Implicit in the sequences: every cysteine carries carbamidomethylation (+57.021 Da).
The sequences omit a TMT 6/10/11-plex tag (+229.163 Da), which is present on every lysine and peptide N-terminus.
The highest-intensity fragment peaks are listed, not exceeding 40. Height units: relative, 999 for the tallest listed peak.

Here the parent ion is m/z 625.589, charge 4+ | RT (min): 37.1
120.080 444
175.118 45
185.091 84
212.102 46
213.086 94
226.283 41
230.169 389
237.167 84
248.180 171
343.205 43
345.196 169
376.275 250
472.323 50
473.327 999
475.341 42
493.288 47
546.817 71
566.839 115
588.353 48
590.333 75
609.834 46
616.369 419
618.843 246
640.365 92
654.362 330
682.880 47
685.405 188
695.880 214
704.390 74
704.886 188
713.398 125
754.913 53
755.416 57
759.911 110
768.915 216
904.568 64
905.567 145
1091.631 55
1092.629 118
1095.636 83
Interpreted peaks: 473.327 is y2, 120.080 is Imm-F, 230.169 is intact tag, 654.362 is b9(2+), 376.275 is y1, 618.843 is b8(2+), 768.915 is b11(2+), 695.880 is b10-18(2+), 685.405 is y4, 704.886 is b10(2+), 1092.629 is b6, 759.911 is b11-18(2+), 213.086 is internal PD, 185.091 is internal PD-28, 237.167 is y2(2+), 590.333 is b7(2+), 546.817 is b6(2+), 588.353 is y3, 609.834 is b8-18(2+), 343.205 is y4(2+)
Suggested sequence: TKSESTSGATQFMPDPK
Chance of being right: 99%
Modifications: only the fixed ones
Chemical formula: C100[13C]12H182N23[15N]3O35S
Calculated mass: 2498.3295 Da
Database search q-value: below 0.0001
Protein's organism: Homo sapiens
Measured neutral mass: 2498.327 Da

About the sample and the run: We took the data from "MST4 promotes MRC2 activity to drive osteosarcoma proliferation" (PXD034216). The sample was sourced from Homo sapiens. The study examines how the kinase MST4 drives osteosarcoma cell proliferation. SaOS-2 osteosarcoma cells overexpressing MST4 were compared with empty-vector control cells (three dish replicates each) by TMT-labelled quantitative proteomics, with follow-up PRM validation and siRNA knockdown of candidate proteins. Sample details: strain: SaOS-2; material: osteosarcoma cells; tmt mix: MST4 overexpression and empty vector control, three replicates each. Peptides were produced with trypsin as the protease. Setup: Orbitrap Fusion, HCD.